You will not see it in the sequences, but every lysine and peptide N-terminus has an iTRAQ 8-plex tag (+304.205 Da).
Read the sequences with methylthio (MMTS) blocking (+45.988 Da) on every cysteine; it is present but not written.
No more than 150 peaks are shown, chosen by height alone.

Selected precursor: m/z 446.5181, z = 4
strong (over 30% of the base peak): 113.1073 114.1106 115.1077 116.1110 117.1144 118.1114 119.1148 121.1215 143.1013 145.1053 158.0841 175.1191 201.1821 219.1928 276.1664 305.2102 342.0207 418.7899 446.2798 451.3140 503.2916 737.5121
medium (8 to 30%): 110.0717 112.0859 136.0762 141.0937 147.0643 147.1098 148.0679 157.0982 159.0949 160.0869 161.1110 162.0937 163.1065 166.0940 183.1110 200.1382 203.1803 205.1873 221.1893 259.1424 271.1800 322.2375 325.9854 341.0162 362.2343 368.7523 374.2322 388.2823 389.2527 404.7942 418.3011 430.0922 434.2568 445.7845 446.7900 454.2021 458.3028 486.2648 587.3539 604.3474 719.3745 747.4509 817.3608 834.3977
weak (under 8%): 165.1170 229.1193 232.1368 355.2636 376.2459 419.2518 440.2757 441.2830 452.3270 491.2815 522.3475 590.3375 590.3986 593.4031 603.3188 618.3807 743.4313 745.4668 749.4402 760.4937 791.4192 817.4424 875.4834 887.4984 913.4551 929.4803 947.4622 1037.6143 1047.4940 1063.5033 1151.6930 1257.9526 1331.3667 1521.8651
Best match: KVIDDTNITR, 99%
Mods: only the fixed ones | Chemical formula: C63[13C]14H135N21[15N]2O24 | Intensity explained: 42% | Backbone bonds with an ion: 9 of 9 | Species: Homo sapiens
Fragment matches:
112.0859,imm. R-NH3
113.1073,reporter
114.1106,reporter
115.1077,reporter
116.1110,reporter
117.1144,reporter
118.1114,reporter
119.1148,reporter
121.1215,reporter
175.1191,y1
259.1424,y2-NH3
276.1664,y2
305.2102,whole tag
389.2527,y3
418.7899,b2^2+
486.2648,y4-NH3
503.2916,y4
604.3474,y5
719.3745,y6
737.5121,b1
817.3608,y7-NH3
834.3977,y7
929.4803,y8-H2O
947.4622,y8

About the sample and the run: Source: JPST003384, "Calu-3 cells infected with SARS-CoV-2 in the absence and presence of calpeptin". The sample comes from Homo sapiens. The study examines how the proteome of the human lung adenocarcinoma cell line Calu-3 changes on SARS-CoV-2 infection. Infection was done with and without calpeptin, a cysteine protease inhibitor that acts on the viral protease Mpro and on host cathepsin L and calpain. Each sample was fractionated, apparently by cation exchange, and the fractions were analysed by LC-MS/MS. Proteins were digested with trypsin. The measurements were made on TripleTOF 5600.